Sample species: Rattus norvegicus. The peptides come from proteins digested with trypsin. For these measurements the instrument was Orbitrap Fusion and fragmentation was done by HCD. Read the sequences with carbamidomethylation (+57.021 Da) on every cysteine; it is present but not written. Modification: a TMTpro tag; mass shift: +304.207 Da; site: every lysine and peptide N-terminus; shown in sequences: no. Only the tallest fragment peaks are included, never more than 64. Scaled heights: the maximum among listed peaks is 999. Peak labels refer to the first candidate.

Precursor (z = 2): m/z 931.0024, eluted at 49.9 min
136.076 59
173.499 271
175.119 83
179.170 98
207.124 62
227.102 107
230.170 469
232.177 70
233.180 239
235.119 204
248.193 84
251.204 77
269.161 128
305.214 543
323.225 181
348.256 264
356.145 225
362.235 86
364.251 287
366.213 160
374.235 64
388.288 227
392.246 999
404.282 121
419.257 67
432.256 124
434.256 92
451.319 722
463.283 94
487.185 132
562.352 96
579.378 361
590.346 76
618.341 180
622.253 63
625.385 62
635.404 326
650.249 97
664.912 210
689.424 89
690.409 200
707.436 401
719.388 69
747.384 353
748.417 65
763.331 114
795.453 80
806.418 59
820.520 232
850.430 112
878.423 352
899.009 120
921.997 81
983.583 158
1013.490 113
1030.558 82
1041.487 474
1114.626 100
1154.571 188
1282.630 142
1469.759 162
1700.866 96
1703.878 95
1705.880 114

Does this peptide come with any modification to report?
No modifications to list.

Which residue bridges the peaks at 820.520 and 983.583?
The gap comes to 163.063. The residue that fits is tyrosine (Y), residue mass 163.063.

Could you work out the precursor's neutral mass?
Multiplying (m/z − 1.00728) by 2 gives a neutral mass of 1859.990 Da.

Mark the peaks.
  451.319 y1 +K
  579.378 y2 +Q
  707.436 y3 +Q
  820.520 y4 +I
  983.583 y5 +Y
  1114.626 y6 +M
  1469.759 y9 +PEE
  392.246 b1 +S
  618.341 b3 +PE
  747.384 b4 +E
  878.423 b5 +M
  1041.487 b6 +Y
  1154.571 b7 +I
  1282.630 b8 +Q
  562.352 y2-NH3
  689.424 y3-H2O
  690.409 y3-NH3
  364.251 a1
  590.346 a3
  719.388 a4
  850.430 a5
  1013.490 a6
  921.997 parent-H2O++
  227.102 int. PE
  356.145 int. PEE
  487.185 int. PEEM
  650.249 int. PEEMY
  763.331 int. PEEMYI
  136.076 immonium Y
  305.214 whole tag

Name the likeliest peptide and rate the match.
SPEEMYIQQK, confident, 99%

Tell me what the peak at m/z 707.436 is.
m/z 707.436 is y3: the last 3 residues (QQK), charge 1+.